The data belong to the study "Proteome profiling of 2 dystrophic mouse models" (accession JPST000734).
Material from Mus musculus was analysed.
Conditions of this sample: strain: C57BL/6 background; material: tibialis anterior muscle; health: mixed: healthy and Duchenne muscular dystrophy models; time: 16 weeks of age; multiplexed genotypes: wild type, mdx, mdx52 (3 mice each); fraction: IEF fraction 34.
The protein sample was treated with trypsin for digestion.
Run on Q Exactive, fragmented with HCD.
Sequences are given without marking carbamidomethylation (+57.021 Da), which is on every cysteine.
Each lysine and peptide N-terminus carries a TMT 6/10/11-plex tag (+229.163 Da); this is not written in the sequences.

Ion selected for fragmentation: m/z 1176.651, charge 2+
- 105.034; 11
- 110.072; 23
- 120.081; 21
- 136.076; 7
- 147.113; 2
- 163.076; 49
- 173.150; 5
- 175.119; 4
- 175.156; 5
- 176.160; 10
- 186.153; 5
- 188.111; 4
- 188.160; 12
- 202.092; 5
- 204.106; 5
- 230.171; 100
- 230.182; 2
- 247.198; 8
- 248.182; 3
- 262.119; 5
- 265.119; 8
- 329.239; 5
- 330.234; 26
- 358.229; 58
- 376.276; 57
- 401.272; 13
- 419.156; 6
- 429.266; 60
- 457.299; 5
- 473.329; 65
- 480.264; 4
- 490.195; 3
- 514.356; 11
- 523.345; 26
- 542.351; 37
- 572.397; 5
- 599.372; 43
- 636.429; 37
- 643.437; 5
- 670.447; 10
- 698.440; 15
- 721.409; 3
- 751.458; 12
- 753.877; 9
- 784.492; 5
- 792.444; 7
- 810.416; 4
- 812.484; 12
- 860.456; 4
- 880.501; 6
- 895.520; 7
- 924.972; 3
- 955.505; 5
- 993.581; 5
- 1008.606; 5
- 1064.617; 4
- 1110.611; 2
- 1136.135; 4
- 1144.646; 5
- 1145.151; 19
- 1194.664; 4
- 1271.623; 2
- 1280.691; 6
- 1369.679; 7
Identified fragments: {"230.171": "tag ion", "429.266": "b2", "358.229": "b1", "376.276": "y1", "599.372": "b4", "636.429": "y3", "542.351": "b3", "523.345": "y2", "330.234": "a1", "120.081": "F immonium", "698.440": "b5", "401.272": "a2", "751.458": "y4", "812.484": "b6", "514.356": "a3", "670.447": "a5", "895.520": "b7-CH4SO", "1280.691": "y9", "880.501": "y5", "1144.646": "parent-CH4SO²⁺", "784.492": "a6", "993.581": "y6", "1008.606": "b8-CH4SO", "1064.617": "y7"}
Proposed sequence: QALGVNM(ox)LSEALEDLFK
Estimated confidence: 99%
PTMs: oxidation on M7; Theoretical neutral mass: 2351.2812 Da; Explained intensity: 63%; Bonds covered: 14 of 16; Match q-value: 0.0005; Source protein: C2 domain-containing protein 2 (C2cd2, E9Q3C1); Location: 197-213; Taxon: Mus musculus; Order taken from the database: M7-L8, S9-E10